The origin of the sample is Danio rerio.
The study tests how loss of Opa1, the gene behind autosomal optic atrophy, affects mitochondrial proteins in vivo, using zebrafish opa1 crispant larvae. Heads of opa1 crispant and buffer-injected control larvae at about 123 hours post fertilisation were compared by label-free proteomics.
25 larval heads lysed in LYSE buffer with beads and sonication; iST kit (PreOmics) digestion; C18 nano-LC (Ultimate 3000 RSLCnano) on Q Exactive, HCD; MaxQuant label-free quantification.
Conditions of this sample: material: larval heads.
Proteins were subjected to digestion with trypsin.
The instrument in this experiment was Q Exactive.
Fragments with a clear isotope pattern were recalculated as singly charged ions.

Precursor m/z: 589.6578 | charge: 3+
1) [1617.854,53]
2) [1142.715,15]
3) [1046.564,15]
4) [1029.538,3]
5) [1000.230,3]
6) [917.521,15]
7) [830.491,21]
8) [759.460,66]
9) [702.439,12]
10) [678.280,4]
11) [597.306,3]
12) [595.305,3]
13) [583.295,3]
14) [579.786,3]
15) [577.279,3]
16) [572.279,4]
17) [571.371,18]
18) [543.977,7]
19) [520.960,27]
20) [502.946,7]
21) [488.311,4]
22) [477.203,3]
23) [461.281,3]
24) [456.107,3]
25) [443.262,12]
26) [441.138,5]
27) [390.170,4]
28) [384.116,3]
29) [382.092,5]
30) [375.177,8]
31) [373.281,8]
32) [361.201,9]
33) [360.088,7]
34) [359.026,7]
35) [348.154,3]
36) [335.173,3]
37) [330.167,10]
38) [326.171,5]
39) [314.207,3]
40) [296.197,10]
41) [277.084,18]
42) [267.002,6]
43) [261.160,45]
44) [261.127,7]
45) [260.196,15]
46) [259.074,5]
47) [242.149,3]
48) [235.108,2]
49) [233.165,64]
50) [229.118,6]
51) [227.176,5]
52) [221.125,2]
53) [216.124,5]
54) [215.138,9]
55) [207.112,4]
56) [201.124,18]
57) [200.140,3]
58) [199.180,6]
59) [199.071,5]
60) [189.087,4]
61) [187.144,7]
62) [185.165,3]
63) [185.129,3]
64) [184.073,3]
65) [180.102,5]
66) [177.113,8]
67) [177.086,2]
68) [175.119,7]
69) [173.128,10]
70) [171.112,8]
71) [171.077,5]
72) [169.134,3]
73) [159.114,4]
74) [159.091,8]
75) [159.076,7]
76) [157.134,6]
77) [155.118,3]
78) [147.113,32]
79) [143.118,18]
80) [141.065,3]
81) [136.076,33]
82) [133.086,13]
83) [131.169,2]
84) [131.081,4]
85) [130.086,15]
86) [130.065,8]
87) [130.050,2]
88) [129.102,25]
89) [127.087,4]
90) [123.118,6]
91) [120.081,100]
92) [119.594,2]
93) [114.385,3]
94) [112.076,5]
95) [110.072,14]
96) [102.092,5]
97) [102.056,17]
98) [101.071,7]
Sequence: IFLSLM(ox)ESAGLTDLLK, probability 0.99
Chemical formula: C80H135N17O25S; Matched intensity: 61%; Backbone bonds with an ion: 12 of 15; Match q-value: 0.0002; Protein: Periostin (postna, A0AC58GMC3); Species: Danio rerio; Precursor neutral mass: 1765.952 Da; Order taken from the database: I1-F2, L3-S4, L11-T12
Assignments: y1 = 147.113; y2 = 260.196; y3 = 373.281; y3++ = 187.144; y4 = 488.311; y6 = 702.439; y7 = 759.460; y8 = 830.491; y9 = 917.521; y10 = 1046.564; y11++ = 597.306; b2 = 261.160; b4 = 461.281; y1-H2O = 129.102; y1-NH3 = 130.086; y10-NH3 = 1029.538; b4-H2O = 443.262; a2 = 233.165; int SA-CO = 131.081; int SA-H2O = 141.065; int GL-CO = 143.118; int SA = 159.076; int GL = 171.112; int LS-CO = 173.128; int LL-CO = 199.180; int LS = 201.124; int LT = 215.138; int LL = 227.176; int DL = 229.118; int AGL = 242.149; int M(ox)E-H2O = 259.074; int LM(ox) = 261.127; int M(ox)E = 277.084; int LSL-H2O = 296.197; int LSL = 314.207; int LTD = 330.167; int LM(ox)E = 390.170; int SLM(ox)E = 477.203; imm E = 102.056; imm F = 120.081